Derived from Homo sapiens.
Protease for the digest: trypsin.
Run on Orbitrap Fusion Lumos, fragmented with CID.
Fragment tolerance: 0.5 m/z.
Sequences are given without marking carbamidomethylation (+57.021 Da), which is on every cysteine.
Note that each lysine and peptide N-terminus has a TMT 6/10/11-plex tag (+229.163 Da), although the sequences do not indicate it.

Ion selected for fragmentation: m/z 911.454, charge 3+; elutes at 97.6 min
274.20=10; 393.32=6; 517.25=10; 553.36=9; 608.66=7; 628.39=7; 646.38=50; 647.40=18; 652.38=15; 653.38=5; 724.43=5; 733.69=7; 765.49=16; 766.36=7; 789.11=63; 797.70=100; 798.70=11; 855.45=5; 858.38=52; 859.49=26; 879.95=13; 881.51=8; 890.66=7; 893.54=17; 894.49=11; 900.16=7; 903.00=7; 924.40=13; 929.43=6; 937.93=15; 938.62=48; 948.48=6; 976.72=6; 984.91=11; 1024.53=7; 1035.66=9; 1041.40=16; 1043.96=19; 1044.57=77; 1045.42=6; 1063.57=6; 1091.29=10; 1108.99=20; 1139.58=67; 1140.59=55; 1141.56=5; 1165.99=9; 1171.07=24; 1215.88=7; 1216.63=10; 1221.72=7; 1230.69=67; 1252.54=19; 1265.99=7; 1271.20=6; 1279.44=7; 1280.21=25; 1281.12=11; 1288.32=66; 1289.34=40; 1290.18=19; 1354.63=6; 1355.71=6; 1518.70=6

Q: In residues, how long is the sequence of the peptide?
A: 18 residues long.

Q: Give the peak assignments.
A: y2 274.20, y4 517.25, y5 646.38, y7 858.38, y10²⁺ 733.69, y11²⁺ 797.70, y14²⁺ 984.91, y15²⁺ 1041.40, b1 393.32, b2 553.36, b3 652.38, b4 765.49, b5 893.54, b6 1024.53, b7 1139.58, b9 1354.63, b11²⁺ 937.93, b13²⁺ 1043.96, b14²⁺ 1108.99, b15²⁺ 1165.99, y5-H2O 628.39, y10-H2O²⁺ 724.43, y5 M+1 647.40, b3 M+1 653.38, b4 M+1 766.36, y7 M+1 859.49, b5 M+1 894.49, b7 M+1 1140.59

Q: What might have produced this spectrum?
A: YCVLQMDQSYKPDENEVR
ID confidence: high, 99%

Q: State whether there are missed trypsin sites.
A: No.

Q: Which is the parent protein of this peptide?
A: Bifunctional purine biosynthesis protein ATIC (ATIC, P31939), residues 362 to 379.

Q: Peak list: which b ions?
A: b1, b2, b3, b4, b5, b6, b7, b9, b11, b13, b14 and b15.